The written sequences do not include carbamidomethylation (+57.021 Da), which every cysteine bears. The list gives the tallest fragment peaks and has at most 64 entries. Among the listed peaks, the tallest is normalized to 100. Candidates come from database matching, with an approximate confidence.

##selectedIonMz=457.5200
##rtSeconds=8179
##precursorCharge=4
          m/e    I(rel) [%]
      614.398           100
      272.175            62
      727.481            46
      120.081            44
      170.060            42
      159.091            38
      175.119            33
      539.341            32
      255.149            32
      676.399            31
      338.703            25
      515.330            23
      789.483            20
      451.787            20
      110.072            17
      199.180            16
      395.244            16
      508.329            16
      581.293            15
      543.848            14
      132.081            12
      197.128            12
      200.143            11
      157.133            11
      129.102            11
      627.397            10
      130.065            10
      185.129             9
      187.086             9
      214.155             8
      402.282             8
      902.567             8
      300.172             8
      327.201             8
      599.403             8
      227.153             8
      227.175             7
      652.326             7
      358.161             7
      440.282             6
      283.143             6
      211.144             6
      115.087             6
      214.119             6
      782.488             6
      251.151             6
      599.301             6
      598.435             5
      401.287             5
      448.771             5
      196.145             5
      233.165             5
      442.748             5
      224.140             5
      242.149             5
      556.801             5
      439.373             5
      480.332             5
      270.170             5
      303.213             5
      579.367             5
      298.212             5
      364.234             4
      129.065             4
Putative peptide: QILEDAAALIIHHVKR (0.99)
Calculated monoisotopic mass: 1826.0527 Da | Precursor error: -1.0 ppm | Bond coverage: 12 of 15 | Neutral mass: 1826.051 Da
Ion assignments: y1+ (175.119), y2+ (303.213), y3+ (402.282), y4+ (539.341), y4++ (270.170), y5+ (676.399), y5++ (338.703), y6+ (789.483), y6++ (395.244), y7+ (902.567), y7++ (451.787), y8++ (508.329), y9++ (543.848), y10++ (579.367), b2+ (242.149), b5+ (599.301), b2-H2O+ (224.140), b5-H2O+ (581.293), b6-H2O+ (652.326), a2+ (214.155), AAA internal (214.119), ALI internal (298.212), AAAL internal (327.201), LED internal (358.161), IIH internal (364.234), imm H (110.072)

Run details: Sample species: Homo sapiens. Experimental condition: material: peripheral blood mononuclear cells; treatment: inflammatory stimulation plus dexamethasone; extract: nuclear proteins; method: Q Exactive LC-MS/MS. Digested with trypsin. Which fragmentation method? HCD.